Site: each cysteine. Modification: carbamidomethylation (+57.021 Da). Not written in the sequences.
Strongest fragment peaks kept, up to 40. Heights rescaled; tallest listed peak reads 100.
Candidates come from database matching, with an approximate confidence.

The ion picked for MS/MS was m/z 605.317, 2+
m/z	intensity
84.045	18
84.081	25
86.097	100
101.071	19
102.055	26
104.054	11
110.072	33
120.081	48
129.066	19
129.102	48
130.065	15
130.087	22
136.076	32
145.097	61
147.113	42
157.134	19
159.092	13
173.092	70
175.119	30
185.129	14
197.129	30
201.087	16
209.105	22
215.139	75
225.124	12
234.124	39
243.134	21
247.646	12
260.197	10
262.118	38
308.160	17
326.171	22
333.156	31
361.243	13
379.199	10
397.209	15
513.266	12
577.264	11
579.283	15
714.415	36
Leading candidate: NFAYPATGLQK, possible, 55%
Neutral mass: 1208.619 Da
Fragment matches:
ion	m/z
imm Q-NH3	84.045
imm K-NH3	84.081
imm L/I	86.097
imm Q	101.071
imm F	120.081
y1-H2O	129.102
y1-NH3	130.087
imm Y	136.076
y1	147.113
a2	234.124
b2	262.118
b3	333.156
y7	714.415

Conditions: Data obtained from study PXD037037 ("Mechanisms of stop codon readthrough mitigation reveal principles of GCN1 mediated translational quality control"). Species in the dataset: Caenorhabditis elegans and Homo sapiens. The sample was digested using trypsin. The spectra come from Q Exactive HF, and fragmentation was by HCD.